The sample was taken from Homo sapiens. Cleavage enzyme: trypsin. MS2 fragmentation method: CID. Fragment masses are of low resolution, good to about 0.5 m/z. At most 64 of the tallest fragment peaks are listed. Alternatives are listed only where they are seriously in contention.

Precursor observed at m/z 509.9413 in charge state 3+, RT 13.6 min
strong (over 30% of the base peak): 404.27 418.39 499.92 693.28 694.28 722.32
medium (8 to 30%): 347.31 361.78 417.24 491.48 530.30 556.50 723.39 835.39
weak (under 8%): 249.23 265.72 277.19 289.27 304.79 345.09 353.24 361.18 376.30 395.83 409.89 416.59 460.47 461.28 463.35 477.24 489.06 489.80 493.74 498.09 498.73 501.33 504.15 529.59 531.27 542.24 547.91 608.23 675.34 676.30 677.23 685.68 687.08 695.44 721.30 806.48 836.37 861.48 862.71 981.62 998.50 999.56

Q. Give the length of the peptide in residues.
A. It contains 10 residues.

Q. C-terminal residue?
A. It is arginine (R).

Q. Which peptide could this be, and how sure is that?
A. (+229.16)-YSQNIYIQNR
Certainty: 99%

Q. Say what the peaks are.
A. 289.27 is y2 +NR; 417.24 is y3 +Q; 530.30 is y4 +I; 265.72 is y4++; 693.28 is y5 +Y; 347.31 is y5++; 806.48 is y6 +I; 608.23 is b3 +(+229.16)-YSQ; 722.32 is b4 +N; 361.78 is b4++; 835.39 is b5 +I; 418.39 is b5++; 998.50 is b6 +Y; 499.92 is b6++; 556.50 is b7++ +I; 504.15 is parent-H2O+++; 531.27 is y4 iso1; 694.28 is y5 iso1; 723.39 is b4 iso1; 836.37 is b5 iso1; 999.56 is b6 iso1

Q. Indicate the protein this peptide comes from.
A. Plakophilin-2 (PKP2, Q99959), residues 626 to 635.

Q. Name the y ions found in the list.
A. y2, y3, y4, y5 and y6.